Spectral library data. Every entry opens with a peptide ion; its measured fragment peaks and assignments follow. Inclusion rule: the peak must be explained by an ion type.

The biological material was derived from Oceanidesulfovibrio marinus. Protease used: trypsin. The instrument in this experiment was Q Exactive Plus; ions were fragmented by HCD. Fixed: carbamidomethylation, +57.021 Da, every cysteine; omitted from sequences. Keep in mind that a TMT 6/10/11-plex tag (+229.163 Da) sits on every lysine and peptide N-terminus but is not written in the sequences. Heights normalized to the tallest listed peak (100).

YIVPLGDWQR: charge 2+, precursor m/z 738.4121
112.087	7	imm R-NH3
136.075	11	imm Y
159.091	25	imm W
175.119	51	y1
230.170	90	intact tag
286.151	7	y2-NH3
365.238	22	a1
383.190	13	int. PLGD
393.232	66	b1
472.229	7	y3-NH3
478.323	13	a2
489.256	100	y3
506.317	71	b2
577.388	9	a3
605.385	92	b3
815.522	8	b5
871.441	63	y7
970.510	25	y8
987.571	46	b7
1083.593	29	y9
Confidence: secure, 99%

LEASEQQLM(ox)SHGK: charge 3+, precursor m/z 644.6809
101.071	9	imm Q
110.071	16	imm H
230.170	39	intact tag
285.681	17	y3(2+)
315.258	6	a1
329.197	14	y4(2+)
343.253	16	b1
370.716	8	y5-CH4SO(2+)
376.275	19	y1
402.716	9	y5(2+)
427.258	5	y6-CH4SO(2+)
433.296	47	y2
459.256	9	y6(2+)
472.296	7	b2
543.333	8	b3
570.351	17	y3
623.342	100	parent-CH4SO(3+)
630.365	10	b4
638.676	6	parent-H2O(3+)
639.008	11	parent-NH3(3+)
657.387	23	y4
740.424	16	y5-CH4SO
759.408	16	b5
804.425	7	y5
853.510	5	y6-CH4SO
887.466	16	b6
1015.524	12	b7
1128.610	5	b8
Confidence: secure, 99%

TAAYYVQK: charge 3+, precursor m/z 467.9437
101.071	3	imm Q
136.076	100	imm Y
228.134	2	int. VQ
230.170	19	intact tag
244.157	8	y2-NH3(2+)
252.670	4	y2(2+)
331.217	2	b1
376.275	48	y1
402.254	6	b2
445.297	2	a3
473.291	32	b3
486.324	4	y2-H2O
487.306	16	y2-NH3
504.333	52	y2
603.401	15	y3
608.359	7	a4
636.354	60	b4
766.463	2	y4
771.423	5	a5
799.418	24	b5
Confidence: secure, 99%